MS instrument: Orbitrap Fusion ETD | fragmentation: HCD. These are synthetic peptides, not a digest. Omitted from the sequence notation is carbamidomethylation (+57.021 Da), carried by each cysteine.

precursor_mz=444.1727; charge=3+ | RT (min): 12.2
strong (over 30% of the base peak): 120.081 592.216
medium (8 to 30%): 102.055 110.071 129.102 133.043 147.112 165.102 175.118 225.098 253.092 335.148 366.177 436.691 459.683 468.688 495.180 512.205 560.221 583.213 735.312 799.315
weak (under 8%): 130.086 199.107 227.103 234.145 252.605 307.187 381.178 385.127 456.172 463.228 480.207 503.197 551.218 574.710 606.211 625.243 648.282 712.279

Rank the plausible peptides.
FCSHSSEDM(+15.99)SK
Est. probability: 99%

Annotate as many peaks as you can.
102.06 [imm E] | 110.07 [imm H] | 120.08 [imm F] | 129.10 [y1-H2O] | 130.09 [y1-NH3] | 133.04 [imm C(cam)] | 147.11 [y1] | 225.10 [int SH] | 234.15 [y2] | 381.18 [y3] | 385.13 [int CSH] | 436.69 [y8-CH4SO++] | 459.68 [y8-H2O++] | 468.69 [y8++] | 480.21 [y9-CH4SO++] | 503.20 [y9-H2O++] | 512.21 [y9++] | 560.22 [y10-CH4SO++] | 583.21 [y10-H2O++] | 592.22 [y10++] | 625.24 [y5] | 648.28 [y6-CH4SO] | 712.28 [y6] | 735.31 [y7-CH4SO] | 799.32 [y7]

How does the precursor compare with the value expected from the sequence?
The theoretical value, m/z 444.1728, yields a relative error of -0.2 ppm.

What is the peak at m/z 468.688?
Assignment for m/z 468.688: y8++, i.e. the last 8 residues (HSSEDMSK), charge 2+.